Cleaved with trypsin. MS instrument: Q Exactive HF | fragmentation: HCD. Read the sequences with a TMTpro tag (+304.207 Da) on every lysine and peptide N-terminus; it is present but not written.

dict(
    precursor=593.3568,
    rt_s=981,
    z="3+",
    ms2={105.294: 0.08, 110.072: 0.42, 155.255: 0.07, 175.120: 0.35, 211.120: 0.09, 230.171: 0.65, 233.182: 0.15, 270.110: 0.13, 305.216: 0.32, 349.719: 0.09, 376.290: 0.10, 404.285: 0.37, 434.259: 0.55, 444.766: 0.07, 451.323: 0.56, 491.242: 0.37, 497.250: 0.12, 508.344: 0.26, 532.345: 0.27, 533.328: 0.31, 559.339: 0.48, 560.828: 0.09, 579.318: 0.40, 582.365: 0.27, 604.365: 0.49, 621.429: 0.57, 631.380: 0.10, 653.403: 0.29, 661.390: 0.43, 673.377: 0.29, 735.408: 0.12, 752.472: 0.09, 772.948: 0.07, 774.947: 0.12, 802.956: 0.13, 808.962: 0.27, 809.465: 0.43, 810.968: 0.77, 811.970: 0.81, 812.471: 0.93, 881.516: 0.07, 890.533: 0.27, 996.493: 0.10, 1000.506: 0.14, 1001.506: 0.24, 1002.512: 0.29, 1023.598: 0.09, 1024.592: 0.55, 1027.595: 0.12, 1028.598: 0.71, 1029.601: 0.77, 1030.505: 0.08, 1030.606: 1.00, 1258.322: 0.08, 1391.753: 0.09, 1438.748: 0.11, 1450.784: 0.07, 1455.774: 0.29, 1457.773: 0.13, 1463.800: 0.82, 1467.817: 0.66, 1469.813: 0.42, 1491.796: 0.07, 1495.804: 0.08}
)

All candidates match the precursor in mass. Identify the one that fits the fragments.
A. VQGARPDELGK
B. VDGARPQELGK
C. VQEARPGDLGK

C. Ion types: b and y; matched: 7 for A, 6 for B and 10 for C.

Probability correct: 0.99
What each peak is: y1 +K 451.323; y2 +G 508.344; y3 +L 621.429; y6 +PGD 890.533; y8++ +AR 559.339; b1 +V 404.285; b2 +Q 532.345; b3 +E 661.390; b5++ +AR 444.766; b8++ +PGD 579.318; y7-NH3 1029.601; b7-H2O 1024.592; a1 376.290; PGD internal 270.110; cleaved tag 305.216; y7-NH3 isotope 1030.606